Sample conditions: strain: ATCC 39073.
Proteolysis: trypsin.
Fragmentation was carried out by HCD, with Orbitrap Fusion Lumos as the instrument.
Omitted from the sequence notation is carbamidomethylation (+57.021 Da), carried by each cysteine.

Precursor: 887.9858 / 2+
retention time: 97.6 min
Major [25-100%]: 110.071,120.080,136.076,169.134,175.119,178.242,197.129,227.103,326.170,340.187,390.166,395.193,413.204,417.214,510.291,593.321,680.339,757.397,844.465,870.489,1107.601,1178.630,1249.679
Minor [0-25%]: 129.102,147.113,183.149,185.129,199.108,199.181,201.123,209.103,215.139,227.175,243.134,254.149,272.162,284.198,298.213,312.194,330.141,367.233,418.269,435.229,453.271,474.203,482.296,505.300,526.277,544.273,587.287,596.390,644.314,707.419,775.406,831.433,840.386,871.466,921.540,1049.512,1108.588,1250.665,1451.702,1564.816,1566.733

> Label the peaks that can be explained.
147.11	y1
418.27	y4
505.30	y5
921.54	y9
1107.60	y11
1178.63	y12
1249.68	y13
197.13	b2
326.17	b3
413.20	b4
526.28	b5
129.10	y1-H2O
395.19	b4-H2O
169.13	a2
254.15	internal SLA-H2O
272.16	internal SLA
120.08	immonium F

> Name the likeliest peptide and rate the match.
PVESLAAGEVGFLSASIK
How sure: 99%

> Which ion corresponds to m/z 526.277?
m/z 526.277 = b5; the first 5 residues (PVESL), charge 1+.

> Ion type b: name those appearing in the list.
b2, b3, b4 and b5.

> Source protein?
Elongation factor 4 (lepA, Q2RKX8), residues 250 to 267 (other genes whose proteins hold it: 1).

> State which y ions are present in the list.
y1, y4, y5, y9, y11, y12 and y13.